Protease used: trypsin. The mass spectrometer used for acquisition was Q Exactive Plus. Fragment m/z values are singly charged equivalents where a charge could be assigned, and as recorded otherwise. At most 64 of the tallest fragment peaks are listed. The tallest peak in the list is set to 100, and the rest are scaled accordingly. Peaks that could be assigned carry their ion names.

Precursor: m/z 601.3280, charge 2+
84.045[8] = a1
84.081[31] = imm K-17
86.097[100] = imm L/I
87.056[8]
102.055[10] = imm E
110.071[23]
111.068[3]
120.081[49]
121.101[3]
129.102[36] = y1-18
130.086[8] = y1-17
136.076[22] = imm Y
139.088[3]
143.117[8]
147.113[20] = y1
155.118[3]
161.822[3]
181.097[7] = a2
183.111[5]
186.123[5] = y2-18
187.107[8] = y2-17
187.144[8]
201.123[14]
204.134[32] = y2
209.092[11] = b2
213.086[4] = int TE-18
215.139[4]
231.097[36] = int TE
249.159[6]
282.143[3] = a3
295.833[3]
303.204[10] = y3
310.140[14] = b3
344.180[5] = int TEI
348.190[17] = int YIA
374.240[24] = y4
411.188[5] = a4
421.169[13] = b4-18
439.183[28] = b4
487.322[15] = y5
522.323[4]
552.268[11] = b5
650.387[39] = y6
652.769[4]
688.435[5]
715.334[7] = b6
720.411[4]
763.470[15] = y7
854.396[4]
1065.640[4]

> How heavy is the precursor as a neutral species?
M = (m/z − 1.00728) × 2 = 1200.641 Da.

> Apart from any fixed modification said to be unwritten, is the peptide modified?
Yes, it bears cyclisation to pyroglutamate on the N-terminus.

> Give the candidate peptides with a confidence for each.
{"[Gln->pyro-Glu]-QPTEIYIAVGK": "high"}

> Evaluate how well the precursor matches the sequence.
Taking 601.3268 as the calculated m/z, the error equals +2.0 ppm.

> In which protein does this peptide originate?
Esterase (SAMN05444388_106116, A0A1M5Q0I7), residues 214 to 224.